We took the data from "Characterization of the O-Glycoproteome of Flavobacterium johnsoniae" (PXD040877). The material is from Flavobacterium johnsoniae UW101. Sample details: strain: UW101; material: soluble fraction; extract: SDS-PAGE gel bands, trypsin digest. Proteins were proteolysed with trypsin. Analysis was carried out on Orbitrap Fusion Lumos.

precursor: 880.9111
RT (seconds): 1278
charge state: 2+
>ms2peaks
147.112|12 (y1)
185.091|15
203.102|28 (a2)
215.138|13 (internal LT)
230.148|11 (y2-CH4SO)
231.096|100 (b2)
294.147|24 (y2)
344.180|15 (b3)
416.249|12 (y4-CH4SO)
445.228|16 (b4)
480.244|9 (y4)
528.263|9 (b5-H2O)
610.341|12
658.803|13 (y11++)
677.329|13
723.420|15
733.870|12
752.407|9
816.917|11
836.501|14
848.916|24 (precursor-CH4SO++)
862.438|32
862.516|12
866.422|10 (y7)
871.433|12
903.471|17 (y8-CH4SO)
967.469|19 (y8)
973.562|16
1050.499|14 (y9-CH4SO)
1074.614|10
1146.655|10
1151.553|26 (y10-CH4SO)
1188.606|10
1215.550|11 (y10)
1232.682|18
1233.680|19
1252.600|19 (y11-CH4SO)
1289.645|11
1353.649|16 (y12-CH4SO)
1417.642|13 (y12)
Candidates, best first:
1. TELTTTM(ox)TEKESVM(ox)K [99%]
Modified residues: oxidation on M7 and oxidation on M14 | Monoisotopic mass: 1759.8220 Da | Error: -8.1 ppm | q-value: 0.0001 | Precursor neutral mass: 1759.808 Da | Residues the ladder does not order: T1-E2, T6-M7, E9-E11, S12-V13
Further peaks fit a co-eluting peptide: TSSNHSATHLLHQGLR (2+, m/z 879.95): 610.341 y5 | 723.420 y6 | 836.501 y7 | 973.562 y8 | 1074.614 y9 | 1232.682 y11